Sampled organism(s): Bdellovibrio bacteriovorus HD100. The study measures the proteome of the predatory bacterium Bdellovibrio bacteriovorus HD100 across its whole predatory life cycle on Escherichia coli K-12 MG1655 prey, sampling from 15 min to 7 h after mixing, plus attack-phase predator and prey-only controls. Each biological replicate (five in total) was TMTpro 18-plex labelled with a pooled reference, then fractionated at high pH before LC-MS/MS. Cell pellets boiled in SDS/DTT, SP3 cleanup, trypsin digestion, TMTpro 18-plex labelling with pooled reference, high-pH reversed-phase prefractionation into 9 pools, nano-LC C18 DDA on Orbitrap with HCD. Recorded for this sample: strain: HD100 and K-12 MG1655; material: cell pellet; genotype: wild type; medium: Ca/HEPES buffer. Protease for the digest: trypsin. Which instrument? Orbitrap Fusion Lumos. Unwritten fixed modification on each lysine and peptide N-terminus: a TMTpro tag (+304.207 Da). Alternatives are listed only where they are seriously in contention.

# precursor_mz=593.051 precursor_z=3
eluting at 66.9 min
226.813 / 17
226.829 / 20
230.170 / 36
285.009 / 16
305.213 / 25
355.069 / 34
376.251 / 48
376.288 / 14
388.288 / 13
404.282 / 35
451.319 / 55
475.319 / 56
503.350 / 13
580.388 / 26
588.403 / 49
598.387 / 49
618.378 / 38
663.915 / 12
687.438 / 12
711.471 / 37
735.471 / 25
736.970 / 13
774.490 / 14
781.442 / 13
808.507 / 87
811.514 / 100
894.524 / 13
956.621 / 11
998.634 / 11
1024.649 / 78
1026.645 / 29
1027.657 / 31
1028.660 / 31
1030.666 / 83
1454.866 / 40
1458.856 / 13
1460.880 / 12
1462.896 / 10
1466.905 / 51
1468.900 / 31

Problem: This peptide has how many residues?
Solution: 7 residues in total.

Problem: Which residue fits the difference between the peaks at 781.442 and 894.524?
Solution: The separation is 113.082, consistent with leucine or isoleucine (L/I) at residue mass 113.084.

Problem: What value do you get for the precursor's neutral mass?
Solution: The expression (m/z − 1.00728) × 3 evaluates to 1776.131 Da.

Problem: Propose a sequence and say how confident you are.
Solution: VVDYLKK
Certainty: 99%

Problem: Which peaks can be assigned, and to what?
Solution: 451.319 is y1, 618.378 is b3, 404.282 is b1, 580.388 is y4++, 305.213 is intact tag, 376.288 is a1, 503.350 is b2, 781.442 is b4, 894.524 is b5, 663.915 is b6++, 687.438 is y6++

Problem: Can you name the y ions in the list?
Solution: y1, y4 and y6.